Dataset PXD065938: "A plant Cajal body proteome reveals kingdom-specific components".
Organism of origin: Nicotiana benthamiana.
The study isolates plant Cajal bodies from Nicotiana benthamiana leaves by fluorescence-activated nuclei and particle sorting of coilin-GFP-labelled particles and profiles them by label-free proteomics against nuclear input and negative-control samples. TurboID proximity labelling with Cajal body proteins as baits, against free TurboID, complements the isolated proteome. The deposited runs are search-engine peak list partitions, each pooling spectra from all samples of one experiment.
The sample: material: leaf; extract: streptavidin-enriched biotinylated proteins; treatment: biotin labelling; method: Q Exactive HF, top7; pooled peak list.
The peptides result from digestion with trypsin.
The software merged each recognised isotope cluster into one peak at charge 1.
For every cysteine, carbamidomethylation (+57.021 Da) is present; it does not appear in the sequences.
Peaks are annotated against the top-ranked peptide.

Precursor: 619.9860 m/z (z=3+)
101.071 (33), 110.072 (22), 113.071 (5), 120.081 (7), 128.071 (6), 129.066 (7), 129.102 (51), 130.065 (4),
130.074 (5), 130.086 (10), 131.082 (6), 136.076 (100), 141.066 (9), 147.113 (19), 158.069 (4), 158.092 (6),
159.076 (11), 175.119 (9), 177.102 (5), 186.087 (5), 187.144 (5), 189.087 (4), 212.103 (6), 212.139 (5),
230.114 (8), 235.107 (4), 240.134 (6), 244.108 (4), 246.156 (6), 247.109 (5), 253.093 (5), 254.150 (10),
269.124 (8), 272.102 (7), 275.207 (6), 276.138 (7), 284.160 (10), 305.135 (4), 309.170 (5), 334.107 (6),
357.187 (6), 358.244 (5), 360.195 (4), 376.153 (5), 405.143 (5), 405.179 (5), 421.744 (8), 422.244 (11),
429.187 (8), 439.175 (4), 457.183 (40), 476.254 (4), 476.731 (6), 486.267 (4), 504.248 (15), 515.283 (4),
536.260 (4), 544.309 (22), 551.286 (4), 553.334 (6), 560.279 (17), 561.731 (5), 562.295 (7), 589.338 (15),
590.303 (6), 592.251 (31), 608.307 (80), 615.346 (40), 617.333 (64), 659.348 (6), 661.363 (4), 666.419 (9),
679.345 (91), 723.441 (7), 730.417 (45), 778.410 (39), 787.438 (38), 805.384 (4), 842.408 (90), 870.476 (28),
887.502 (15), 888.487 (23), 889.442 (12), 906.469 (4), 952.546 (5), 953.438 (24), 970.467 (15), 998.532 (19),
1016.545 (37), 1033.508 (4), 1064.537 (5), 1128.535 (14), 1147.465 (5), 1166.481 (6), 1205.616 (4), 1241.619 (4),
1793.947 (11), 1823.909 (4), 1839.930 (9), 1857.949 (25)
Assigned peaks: 147.11: y1 +K, 275.21: y2 +K, 422.24: y3 +M(ox), 551.29: y4 +E, 608.31: y5 +G, 679.35: y6 +A, 842.41: y7 +Y, 970.47: y8 +Q, 536.26: y9^2 +T, 1128.54: y10 +G, 1241.62: y11 +L, 405.18: b3 +KEM(ox), 504.25: b4 +V, 617.33: b5 +I, 309.17: b5^2, 730.42: b6 +L, 787.44: b7 +G, 888.49: b8 +T, 1016.55: b9 +Q, 590.30: b10^2 +Y, 129.10: y1-18, 130.09: y1-17, 358.24: y3-64, 544.31: y5-64, 615.35: y6-64, 778.41: y7-64, 906.47: y8-64, 953.44: y8-17, 476.73: y8-18^2, 1064.54: y10-64, 240.13: b2-18, 553.33: b5-64, 666.42: b6-64, 723.44: b7-64, 870.48: b8-18, 952.55: b9-64, 998.53: b9-18, 476.25: a4, 589.34: a5, 1857.95: precursor, 129.07: int(AG), 131.08: int(GT-28), 141.07: int(GT-18), 159.08: int(GT), 212.10: int(TQ-18), 230.11: int(TQ), 235.11: int(YA), 276.14: int(M(ox)K), 334.11: int(GEM(ox)), 360.20: int(M(ox)VI), 376.15: int(EM(ox)V), 405.14: int(AGEM(ox)), 101.07: imm(Q), 136.08: imm(Y)
Rank 1: KEM(ox)VILGTQYAGEM(ox)KK - 99%
Modified residues: oxidation on M3 and oxidation on M14 | Calculated monoisotopic mass: 1856.9376 Da | Share of listed intensity explained: 75% | Backbone bonds with an ion: 13 of 15 | Order not fixed by the main ion series: K1-M3